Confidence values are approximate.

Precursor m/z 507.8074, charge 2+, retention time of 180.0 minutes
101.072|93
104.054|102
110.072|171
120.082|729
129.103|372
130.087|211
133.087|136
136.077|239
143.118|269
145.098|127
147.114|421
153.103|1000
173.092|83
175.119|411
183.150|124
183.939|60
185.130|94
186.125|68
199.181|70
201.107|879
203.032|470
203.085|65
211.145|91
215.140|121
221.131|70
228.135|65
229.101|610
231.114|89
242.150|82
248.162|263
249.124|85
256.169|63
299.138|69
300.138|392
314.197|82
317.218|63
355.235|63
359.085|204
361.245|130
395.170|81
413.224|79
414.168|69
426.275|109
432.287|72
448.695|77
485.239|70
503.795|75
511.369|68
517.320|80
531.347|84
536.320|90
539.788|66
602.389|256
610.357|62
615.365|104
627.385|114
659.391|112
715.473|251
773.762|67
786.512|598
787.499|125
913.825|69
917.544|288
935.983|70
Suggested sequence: PMALAVALTK
Estimated probability: 99%
Precursor mass error: +5.8 ppm | Observed mass: 1013.600 Da | Order not shown by the fragments: none
Peak labels:
- 104.054: imm(M)
- 129.103: y1-H2O
- 130.087: y1-NH3
- 147.114: y1
- 201.107: a2
- 229.101: b2
- 242.150: int(AVA)
- 248.162: y2
- 256.169: int(ALA)
- 300.138: b3
- 355.235: int(ALAV)
- 361.245: y3
- 413.224: b4
- 432.287: y4
- 531.347: y5
- 602.389: y6
- 715.473: y7
- 786.512: y8
- 917.544: y9

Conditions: Sampled organism(s): Homo sapiens. Recorded for this sample: method: Q Exactive, LC-MS/MS. Which fragmentation method? HCD.